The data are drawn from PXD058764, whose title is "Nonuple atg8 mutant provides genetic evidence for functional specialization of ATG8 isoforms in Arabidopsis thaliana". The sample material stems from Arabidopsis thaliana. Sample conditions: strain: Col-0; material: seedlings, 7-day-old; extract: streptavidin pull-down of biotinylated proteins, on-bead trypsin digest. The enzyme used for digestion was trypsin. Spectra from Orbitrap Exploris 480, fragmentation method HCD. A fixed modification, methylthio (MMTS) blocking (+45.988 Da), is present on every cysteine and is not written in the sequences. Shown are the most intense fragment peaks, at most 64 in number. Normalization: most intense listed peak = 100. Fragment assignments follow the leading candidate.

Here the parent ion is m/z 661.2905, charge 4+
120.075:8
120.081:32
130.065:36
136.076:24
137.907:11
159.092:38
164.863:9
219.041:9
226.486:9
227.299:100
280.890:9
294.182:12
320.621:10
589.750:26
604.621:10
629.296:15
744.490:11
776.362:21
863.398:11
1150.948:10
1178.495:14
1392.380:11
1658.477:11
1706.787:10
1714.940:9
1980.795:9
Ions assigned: 159.092 = immonium W, 120.081 = immonium F, 589.750 = b9^2, 136.076 = immonium Y, 776.362 = y6, 629.296 = y5, 1178.495 = b9, 294.182 = y2, 863.398 = y7
Proposed peptide: DTYHHTFFEMLGNWSFGDYFK [90%]
PTMs: none | Elemental formula: C126H160N28O34S | Precursor mass error: -1.6 ppm | Bonds covered: 5 of 20 | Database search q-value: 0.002 | Order not fixed by the main ion series: D1-E9, M10-W14, G17-Y19, F20-K21